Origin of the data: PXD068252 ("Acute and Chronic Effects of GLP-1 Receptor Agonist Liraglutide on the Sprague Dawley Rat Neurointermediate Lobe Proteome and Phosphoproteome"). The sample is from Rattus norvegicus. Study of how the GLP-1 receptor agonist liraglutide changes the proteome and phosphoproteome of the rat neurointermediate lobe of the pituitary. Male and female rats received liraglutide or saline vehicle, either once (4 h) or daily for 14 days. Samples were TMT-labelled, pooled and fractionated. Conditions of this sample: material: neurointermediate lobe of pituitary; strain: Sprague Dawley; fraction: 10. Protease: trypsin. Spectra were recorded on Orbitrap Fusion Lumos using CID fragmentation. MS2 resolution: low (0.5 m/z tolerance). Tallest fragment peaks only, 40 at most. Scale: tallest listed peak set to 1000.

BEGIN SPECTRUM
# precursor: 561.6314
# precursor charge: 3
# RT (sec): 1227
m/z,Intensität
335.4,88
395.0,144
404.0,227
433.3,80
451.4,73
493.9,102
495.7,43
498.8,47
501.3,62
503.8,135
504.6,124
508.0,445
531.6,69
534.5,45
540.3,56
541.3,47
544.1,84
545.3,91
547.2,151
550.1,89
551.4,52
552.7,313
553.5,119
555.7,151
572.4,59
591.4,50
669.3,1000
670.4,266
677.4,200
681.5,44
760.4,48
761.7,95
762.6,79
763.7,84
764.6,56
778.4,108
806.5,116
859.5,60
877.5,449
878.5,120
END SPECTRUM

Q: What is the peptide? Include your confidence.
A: (tmtpro)-QEDTVHPAQTPR
Estimated probability: 0.99

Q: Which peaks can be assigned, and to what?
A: 501.3 [y(4)+] | 572.4 [y(5)+] | 669.3 [y(6)+] | 335.4 [y(6)++] | 806.5 [y(7)+] | 404.0 [y(7)++] | 503.8 [y(9)++] | 433.3 [b(1)+] | 677.4 [b(3)+] | 778.4 [b(4)+] | 877.5 [b(5)+] | 508.0 [b(6)++] | 545.3 [b(2)-NH3+] | 760.4 [b(4)-H2O+] | 859.5 [b(5)-H2O+] | 498.8 [b(6)-H2O++] | 670.4 [y(6)+ isotope] | 878.5 [b(5)+ isotope]

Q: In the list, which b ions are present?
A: b1, b3, b4, b5 and b6.

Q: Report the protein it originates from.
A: Protein fuzzy homolog (Fuz, Q3B756), residues 352 to 363.

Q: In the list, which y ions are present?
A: y4, y5, y6, y7 and y9.